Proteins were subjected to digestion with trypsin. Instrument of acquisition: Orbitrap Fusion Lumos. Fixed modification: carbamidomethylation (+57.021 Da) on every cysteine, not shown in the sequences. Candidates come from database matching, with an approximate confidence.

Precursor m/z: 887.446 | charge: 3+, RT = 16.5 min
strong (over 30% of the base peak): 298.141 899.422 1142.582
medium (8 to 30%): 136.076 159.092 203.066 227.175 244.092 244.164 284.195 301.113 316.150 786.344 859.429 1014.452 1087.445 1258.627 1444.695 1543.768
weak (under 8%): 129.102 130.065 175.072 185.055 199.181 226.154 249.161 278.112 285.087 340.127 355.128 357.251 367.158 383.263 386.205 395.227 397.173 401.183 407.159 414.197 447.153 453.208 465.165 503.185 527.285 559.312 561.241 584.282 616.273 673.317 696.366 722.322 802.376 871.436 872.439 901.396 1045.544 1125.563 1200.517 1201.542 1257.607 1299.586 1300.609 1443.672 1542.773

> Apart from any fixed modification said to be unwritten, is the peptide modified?
No, there is none to report.

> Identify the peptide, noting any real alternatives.
DSLYNEGILIVWDPSVYHSDIPK (99%)

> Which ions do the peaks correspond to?
y1-H2O at 129.102; Y immonium at 136.076; W immonium at 159.092; a2 at 175.072; b2-H2O at 185.055; internal IL-CO at 199.181; b2 at 203.066; y2-H2O at 226.154; internal IL at 227.175; internal NE at 244.092; y2 at 244.164; internal YN at 278.112; internal GIL at 284.195; b3-H2O at 298.141; internal NEG at 301.113; b3 at 316.150; internal HSD at 340.127; y3 at 357.251; internal VWD at 401.183; internal YNE at 407.159; internal NEGI at 414.197; internal HSDI at 453.208; internal YHSD at 503.185; y5 at 559.312; internal PSVYH at 584.282; y6 at 696.366; y7 at 859.429; y10-NH3 at 1125.563; y10 at 1142.582; y11 at 1257.607; y12 at 1443.672; y13 at 1542.773

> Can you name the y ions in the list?
y2, y3, y5, y6, y7, y10, y11, y12 and y13.

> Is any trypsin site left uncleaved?
Missed cleavages: none.

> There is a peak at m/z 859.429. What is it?
The ion at m/z 859.429 is y7, corresponding to the last 7 residues (YHSDIPK), charge 1+.